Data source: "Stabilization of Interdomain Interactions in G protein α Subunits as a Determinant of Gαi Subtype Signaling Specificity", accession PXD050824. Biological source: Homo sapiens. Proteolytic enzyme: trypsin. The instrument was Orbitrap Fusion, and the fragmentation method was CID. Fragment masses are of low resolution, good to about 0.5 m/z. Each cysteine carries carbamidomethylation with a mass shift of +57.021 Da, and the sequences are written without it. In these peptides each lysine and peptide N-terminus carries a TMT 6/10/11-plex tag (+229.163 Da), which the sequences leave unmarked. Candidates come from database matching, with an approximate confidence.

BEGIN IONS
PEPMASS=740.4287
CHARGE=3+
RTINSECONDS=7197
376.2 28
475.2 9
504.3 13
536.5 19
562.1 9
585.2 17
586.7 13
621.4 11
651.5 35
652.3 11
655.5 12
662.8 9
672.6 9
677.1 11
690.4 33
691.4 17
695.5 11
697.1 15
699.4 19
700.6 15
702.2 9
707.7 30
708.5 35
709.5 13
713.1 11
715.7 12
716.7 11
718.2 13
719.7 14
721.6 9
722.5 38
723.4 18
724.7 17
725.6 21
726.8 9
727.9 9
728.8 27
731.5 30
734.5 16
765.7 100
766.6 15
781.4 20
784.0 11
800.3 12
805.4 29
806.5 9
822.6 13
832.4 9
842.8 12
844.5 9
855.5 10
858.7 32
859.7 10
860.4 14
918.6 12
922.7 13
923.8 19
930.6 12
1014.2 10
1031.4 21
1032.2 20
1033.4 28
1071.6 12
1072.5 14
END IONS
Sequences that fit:
1. IKELETELDGEQK - confident, 99%
Mods: only the fixed ones
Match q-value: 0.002
Protein: Putative uncharacterized protein MYH16 (MYH16, Q9H6N6)
Location: 982-994
Species: Homo sapiens
Observed mass: 2218.264 Da
Residues whose order the peaks leave open: I1-E5, T6-E7, G10-E11
Fragment ions: 765.7 is b9²⁺, 651.5 is b7²⁺, 690.4 is y4, 858.7 is b11²⁺, 805.4 is y5, 376.2 is y1, 536.5 is b5²⁺, 691.4 is y4 M+1, 504.3 is y2, 922.7 is b12²⁺, 1071.6 is b5, 918.6 is y6, 806.5 is y5 M+1